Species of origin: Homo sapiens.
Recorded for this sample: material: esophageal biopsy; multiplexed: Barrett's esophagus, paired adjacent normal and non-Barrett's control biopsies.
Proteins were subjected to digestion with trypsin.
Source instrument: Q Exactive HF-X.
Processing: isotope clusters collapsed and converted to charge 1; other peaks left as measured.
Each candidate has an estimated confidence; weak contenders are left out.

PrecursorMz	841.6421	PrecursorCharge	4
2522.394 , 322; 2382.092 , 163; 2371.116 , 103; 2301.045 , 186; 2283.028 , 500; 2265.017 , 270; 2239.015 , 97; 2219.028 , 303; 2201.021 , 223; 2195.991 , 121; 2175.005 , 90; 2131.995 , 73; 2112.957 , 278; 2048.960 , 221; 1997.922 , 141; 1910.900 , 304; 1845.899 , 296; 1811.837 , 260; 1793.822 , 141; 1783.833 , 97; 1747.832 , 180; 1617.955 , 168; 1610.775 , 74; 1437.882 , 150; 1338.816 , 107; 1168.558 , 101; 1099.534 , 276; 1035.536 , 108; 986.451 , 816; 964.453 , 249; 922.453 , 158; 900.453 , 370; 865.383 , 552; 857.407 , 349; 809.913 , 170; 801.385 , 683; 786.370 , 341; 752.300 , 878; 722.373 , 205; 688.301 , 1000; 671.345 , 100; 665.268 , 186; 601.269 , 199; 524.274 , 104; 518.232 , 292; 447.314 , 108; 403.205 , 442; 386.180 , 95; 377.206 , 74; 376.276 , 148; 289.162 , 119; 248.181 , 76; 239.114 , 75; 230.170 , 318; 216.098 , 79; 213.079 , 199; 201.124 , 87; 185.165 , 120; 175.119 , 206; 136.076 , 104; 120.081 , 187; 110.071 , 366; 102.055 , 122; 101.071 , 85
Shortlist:
1. (tmt)-M(ox)FFDAELSQMQTHVSDTSVVLSM(ox)DNNR: 99%
PTMs: a TMT 6/10/11-plex tag on the N-terminus, oxidation on M1 and oxidation on M23 | Error: -0.8 ppm | Intensity explained: 82% | Backbone bonds with an ion: 20 of 26 | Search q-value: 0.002 | Source protein: Keratin, type II cytoskeletal 5 (KRT5, P13647) | Protein positions: 305-331 | Protein's organism: Homo sapiens | Residues the ladder does not order: S8-H13, T17-S18
Peak annotations: y6-CH4SO+ = 688.30 | y6+ = 752.30 | b6+ = 986.45 | y7-CH4SO+ = 801.39 | y7+ = 865.38 | b18-H2O+ = 2283.03 | y3+ = 403.21 | y8-CH4SO+ = 900.45 | Imm-H = 110.07 | b5+ = 857.41 | b4+ = 786.37 | intact tag = 230.17 | b14+ = 1910.90 | y4+ = 518.23 | b16+ = 2112.96 | b7+ = 1099.53 | y20+ = 2265.02 | b13+ = 1811.84 | y8+ = 964.45 | y20-CH4SO+ = 2201.02 | b16-CH4SO+ = 2048.96 | y1+ = 175.12 | b4-CH4SO+ = 722.37 | y5-CH4SO+ = 601.27 | Imm-F = 120.08 | y5+ = 665.27 | b18+ = 2301.05 | b13-CH4SO+ = 1747.83 | b19-H2O+ = 2382.09 | b6-CH4SO+ = 922.45 | b13-H2O+ = 1793.82 | b15+ = 1997.92 | Imm-E = 102.06 | b17-H2O+ = 2195.99 | y2+ = 289.16 | b7-CH4SO+ = 1035.54 | b2+ = 524.27 | b8-H2O+ = 1168.56 | b3+ = 671.35 | a13+ = 1783.83 | y3-NH3+ = 386.18 | internal-LS = 201.12 | Imm-Q = 101.07 | internal-SQ = 216.10 | internal-TH = 239.11 | b12-CH4SO+ = 1610.78 | b1+ = 377.21